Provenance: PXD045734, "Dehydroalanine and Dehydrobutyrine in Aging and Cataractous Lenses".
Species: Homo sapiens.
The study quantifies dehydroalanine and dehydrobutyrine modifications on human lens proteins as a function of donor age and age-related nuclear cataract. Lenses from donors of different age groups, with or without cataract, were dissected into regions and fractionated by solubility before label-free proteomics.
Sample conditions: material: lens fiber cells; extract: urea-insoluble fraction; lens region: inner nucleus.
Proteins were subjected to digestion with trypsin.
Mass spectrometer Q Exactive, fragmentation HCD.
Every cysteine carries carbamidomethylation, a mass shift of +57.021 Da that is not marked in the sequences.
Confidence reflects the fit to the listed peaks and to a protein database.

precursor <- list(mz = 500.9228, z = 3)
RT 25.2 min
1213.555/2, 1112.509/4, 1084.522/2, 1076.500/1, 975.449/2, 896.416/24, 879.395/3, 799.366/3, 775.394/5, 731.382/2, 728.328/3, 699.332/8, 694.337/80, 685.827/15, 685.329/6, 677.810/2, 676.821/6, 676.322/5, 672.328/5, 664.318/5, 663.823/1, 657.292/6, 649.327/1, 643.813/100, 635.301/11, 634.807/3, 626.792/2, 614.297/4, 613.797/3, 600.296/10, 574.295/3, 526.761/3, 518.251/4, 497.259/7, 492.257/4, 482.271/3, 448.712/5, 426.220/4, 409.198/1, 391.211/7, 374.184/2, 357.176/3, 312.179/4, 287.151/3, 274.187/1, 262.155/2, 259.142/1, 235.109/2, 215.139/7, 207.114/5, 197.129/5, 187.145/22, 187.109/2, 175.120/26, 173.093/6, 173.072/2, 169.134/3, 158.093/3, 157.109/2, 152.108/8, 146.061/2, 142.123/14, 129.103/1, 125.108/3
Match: LTSFRPAACANHR [confident, 99%]
Modified residues: only the fixed ones | Chemical formula: C63H101N23O18S | Calculated monoisotopic mass: 1499.7416 Da | Error: +3.3 ppm | Explained intensity: 76% | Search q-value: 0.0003 | Protein's organism: Homo sapiens | Measured neutral mass: 1499.747 Da | Residues whose order the peaks leave open: none
Peak annotations: y1-H2O+ = 157.109 | y1-NH3+ = 158.093 | y1+ = 175.120 | a2+ = 187.145 | b2-H2O+ = 197.129 | int(SF-CO) = 207.114 | b2+ = 215.139 | int(SF) = 235.109 | y2+ = 312.179 | int(SFR) = 391.211 | y3-NH3+ = 409.198 | y3+ = 426.220 | y8++ = 448.712 | int(TSFR) = 492.257 | y4+ = 497.259 | y9-NH3++ = 518.251 | y9++ = 526.761 | y10++ = 600.296 | y11-H2O++ = 634.807 | y11-NH3++ = 635.301 | y11++ = 643.813 | y5+ = 657.292 | b12++ = 663.823 | y12-H2O++ = 685.329 | y12-NH3++ = 685.827 | y12++ = 694.337 | y6+ = 728.328 | y7+ = 799.366 | y8-NH3+ = 879.395 | y8+ = 896.416